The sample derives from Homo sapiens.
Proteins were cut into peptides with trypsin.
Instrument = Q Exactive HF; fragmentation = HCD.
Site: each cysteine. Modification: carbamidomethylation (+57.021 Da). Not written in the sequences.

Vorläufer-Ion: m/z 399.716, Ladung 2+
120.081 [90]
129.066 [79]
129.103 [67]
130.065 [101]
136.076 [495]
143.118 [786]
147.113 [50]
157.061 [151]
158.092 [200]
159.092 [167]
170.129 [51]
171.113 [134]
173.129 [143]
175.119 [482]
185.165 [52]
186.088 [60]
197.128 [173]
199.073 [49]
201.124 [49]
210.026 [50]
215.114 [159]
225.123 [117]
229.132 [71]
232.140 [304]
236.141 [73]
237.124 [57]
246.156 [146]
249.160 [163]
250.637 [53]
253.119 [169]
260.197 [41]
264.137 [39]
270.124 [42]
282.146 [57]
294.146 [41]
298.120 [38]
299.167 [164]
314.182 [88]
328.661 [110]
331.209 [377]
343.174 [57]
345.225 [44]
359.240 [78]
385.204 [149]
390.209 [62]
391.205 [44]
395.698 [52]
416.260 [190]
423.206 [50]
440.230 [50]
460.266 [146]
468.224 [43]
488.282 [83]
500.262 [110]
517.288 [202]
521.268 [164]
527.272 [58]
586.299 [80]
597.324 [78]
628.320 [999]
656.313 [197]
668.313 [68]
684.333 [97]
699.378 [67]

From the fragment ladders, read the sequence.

Precursor record: m/z 399.716 | charge 2+ | neutral mass 797.417 Da.

Beginning at water plus a proton (19.018), read the y ions from the C-terminus:
y1 175.119: +156.101 = R
y2 232.140: +57.021 = G
y3 331.209: +99.069 = V
y4 517.288: +186.079 = W
y5 628.320: +111.032 = E(-18.01)
Step from the final y ion to the whole peptide (MH+): 170.10 = possibly A + V, or G + L/I (order not shown)

In the b series, reading runs from the N-terminus and begins at a proton (1.007):
b2 171.113: +170.106 = possibly A + V, or G + L/I (order not shown)
b3 282.146: +111.033 = E(-18.01)
b4 468.224: +186.078 = W
The gap from the last b ion to the whole peptide (MH+, less water) is 312.19, which corresponds to perhaps R + R

Sequence with mass gaps: <gap 170.106>E[Dehydrated]WVGR.

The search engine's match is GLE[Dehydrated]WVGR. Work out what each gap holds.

GL accounts for the 170.106 gap (calc. 170.106).
Peptide mass: 797.418 Da (calculated).

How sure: probable
Peaks accounted for: 628.320 y5 | 143.118 a2 | 175.119 y1 | 331.209 y3 | 232.140 y2 | 517.288 y4 | 158.092 y1-NH3 | 197.128 internal LE[Dehydrated]-CO | 159.092 imm. W | 215.114 y2-NH3 | 171.113 b2 | 225.123 internal LE[Dehydrated] | 500.262 y4-NH3 | 314.182 y3-NH3 | 343.174 internal WVG | 282.146 b3 | 250.637 y4-NH3++ | 440.230 a4 | 391.205 p-NH3++ | 468.224 b4 | 270.124 internal E[Dehydrated]W-CO | 264.137 b3-H2O | 298.120 internal E[Dehydrated]W